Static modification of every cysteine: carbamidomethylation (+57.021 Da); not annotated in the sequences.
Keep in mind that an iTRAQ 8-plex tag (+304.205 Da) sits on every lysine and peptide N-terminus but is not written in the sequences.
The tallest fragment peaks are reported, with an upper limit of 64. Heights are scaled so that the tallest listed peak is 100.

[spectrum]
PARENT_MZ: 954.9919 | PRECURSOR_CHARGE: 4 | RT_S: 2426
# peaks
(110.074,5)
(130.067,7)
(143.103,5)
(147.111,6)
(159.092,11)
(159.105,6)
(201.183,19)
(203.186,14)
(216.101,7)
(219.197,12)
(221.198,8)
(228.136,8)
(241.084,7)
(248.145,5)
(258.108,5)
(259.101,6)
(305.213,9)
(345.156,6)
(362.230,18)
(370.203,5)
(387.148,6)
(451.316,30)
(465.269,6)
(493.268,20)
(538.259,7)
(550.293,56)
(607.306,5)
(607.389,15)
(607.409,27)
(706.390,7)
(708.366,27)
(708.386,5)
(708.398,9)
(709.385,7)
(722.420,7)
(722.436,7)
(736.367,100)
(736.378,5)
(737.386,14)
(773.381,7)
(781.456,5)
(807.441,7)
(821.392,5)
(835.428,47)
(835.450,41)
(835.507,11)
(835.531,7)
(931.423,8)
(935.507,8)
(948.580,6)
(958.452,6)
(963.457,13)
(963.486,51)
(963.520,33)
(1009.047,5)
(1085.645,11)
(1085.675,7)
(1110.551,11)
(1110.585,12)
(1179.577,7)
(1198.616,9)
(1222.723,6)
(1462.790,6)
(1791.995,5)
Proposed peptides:
  GMGWVQFSSQEELQNALQQEHHIIDGVK: 0.99
Mods: only the fixed ones | Intensity explained: 41% | Cleavages seen: 14 of 27 | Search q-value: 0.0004 | Protein: SRA stem-loop-interacting RNA-binding protein, mitochondrial (Slirp, Q9D8T7) | Observed mass: 3815.938 Da | Order not shown by the fragments: S8-N15, A16-E20, H22-I23, G26-V27
Fragment annotation:
H immonium	110.07
W immonium	159.09
tag ion	305.21
b1	362.23
internal QEE	387.15
y1	451.32
b2	493.27
b3	550.29
y3	607.41
y4	722.44
b4	736.38
b5	835.45
y5	835.51
a6	935.51
b6	963.49
y15-NH3 2+	1009.05
y7	1085.68
b7	1110.59
b8-H2O	1179.58
y8	1222.72
y10-NH3	1462.79
y13	1792.00

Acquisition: The sample material stems from Mus musculus. The sample: material: cultured fibroblast cells; time: 24 h treatment; medium: DMEM with 10% fetal bovine serum; mixed in run: normal NIH-3T3 and Ras-transformed NIH-3T3 cells treated with vehicle (DMSO), geldanamycin, PU-H71 or pochoxime A. The peptides come from proteins digested with trypsin. Which instrument? TripleTOF 5600.